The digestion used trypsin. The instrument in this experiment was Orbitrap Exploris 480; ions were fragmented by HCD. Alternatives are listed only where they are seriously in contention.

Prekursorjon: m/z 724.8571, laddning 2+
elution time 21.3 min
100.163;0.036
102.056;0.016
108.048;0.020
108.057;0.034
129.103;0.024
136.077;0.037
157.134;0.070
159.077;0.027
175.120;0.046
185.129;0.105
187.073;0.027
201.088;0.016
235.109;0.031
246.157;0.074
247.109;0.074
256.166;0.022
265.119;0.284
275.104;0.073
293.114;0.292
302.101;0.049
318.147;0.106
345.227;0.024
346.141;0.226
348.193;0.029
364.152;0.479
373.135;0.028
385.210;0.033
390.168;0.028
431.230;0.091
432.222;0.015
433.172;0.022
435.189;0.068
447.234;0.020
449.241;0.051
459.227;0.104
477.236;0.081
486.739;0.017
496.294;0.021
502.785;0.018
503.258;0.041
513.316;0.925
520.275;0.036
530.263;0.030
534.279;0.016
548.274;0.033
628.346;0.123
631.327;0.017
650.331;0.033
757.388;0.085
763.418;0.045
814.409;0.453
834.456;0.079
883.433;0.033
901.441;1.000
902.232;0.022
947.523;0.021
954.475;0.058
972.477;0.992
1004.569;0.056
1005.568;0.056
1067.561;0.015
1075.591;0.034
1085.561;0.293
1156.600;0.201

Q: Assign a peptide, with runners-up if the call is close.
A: EYALASGEDPAVAR, confident

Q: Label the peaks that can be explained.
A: {"102.06": "a1", "136.08": "immonium Y", "157.13": "int. AL-CO", "159.08": "int. AS", "175.12": "y1", "185.13": "int. AL", "187.07": "int. GE", "235.11": "int. YA", "246.16": "y2", "256.17": "int. ALA", "265.12": "a2", "275.10": "b2-H2O", "293.11": "b2", "302.10": "int. GED", "345.23": "y3", "346.14": "b3-H2O", "348.19": "int. YAL", "364.15": "b3", "449.24": "a4", "459.23": "b4-H2O", "477.24": "b4", "486.74": "y10++", "496.29": "y5-NH3", "513.32": "y5", "520.28": "a5", "530.26": "b5-H2O", "534.28": "y11-H2O++", "548.27": "b5", "628.35": "y6", "757.39": "y7", "814.41": "y8", "883.43": "y9-H2O", "901.44": "y9", "954.48": "y10-H2O", "972.48": "y10", "1067.56": "y11-H2O", "1085.56": "y11", "1156.60": "y12"}

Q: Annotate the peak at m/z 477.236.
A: m/z 477.236 is due to b4, that is, the first 4 residues (EYAL), charge 1+.